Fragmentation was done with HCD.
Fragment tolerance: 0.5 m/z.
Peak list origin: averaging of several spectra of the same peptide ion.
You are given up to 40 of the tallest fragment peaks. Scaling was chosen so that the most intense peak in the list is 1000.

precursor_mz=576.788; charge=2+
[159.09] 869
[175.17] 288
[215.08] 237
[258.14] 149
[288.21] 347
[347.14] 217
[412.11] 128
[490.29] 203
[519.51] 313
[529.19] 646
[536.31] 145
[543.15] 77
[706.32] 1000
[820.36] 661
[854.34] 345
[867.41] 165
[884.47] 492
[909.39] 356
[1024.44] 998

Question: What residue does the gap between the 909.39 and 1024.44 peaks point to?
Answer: Subtraction gives 115.05, which matches the residue mass of aspartate (D) (115.03).

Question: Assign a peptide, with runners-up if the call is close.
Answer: KDEYQGVWK (very strong, 99%)

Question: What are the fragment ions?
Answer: imm W 159.09 | b4 536.31 | b7 820.36 | y7 909.39 | y8 1024.44

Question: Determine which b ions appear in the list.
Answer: b4 and b7.

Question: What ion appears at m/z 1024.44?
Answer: The annotation at m/z 1024.44 is y8, which stands for the last 8 residues (DEYQGVWK), charge 1+.